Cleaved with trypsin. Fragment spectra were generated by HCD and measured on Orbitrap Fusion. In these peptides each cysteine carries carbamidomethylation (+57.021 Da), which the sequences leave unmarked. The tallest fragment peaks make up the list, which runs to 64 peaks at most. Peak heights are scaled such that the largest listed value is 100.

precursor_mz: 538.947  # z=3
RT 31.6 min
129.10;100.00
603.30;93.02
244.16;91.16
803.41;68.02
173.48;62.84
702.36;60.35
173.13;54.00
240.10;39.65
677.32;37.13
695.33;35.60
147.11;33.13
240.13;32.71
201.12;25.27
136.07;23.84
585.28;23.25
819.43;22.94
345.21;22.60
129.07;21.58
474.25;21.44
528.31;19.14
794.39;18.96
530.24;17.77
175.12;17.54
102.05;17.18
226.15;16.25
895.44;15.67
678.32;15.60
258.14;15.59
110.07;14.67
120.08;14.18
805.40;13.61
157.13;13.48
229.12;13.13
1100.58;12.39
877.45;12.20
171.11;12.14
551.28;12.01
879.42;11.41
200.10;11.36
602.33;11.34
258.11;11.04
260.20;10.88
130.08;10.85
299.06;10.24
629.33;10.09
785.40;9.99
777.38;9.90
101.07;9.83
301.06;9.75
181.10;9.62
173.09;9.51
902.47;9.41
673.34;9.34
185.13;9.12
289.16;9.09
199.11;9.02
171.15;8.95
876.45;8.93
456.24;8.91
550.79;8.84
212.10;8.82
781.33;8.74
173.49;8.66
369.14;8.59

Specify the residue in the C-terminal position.
Lysine, symbol K.

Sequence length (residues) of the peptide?
Residue count: 14.

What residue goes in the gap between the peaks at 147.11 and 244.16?
Subtraction gives 97.05, which matches the residue mass of proline (P) (97.05).

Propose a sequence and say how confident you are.
EQEKPTVTVEETPK
Confidence in the match: 99%
Alternatives: -

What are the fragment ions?
immonium Q at 101.07 | a1 at 102.05 | y1-H2O at 129.10 | y1-NH3 at 130.08 | y1 at 147.11 | int(PT-CO) at 171.11 | int(TV-CO) at 173.13 | int(PT-H2O) at 181.10 | int(PT) at 199.11 | int(TV) at 201.12 | y2-H2O at 226.15 | y4-NH3++ at 229.12 | b2-H2O at 240.10 | int(EK-H2O) at 240.13 | y2 at 244.16 | b2 at 258.11 | int(EK) at 258.14 | y3 at 345.21 | b3-H2O at 369.14 | y4-H2O at 456.24 | y4 at 474.25 | y10++ at 550.79 | y5-H2O at 585.28 | y5 at 603.30 | b12-H2O++ at 677.32 | b6-H2O at 695.33 | y6 at 702.36 | y7-H2O at 785.40 | b7-H2O at 794.39 | y7 at 803.41 | b8-H2O at 895.44 | y8 at 902.47 | y10 at 1100.58

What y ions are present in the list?
y1, y2, y3, y4, y5, y6, y7, y8 and y10.

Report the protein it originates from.
Troponin cardiac muscle isoforms-like protein (ROHU_001063, A0A498P2N6), residues 191 to 204 (not unique: other genes encoding it, 1).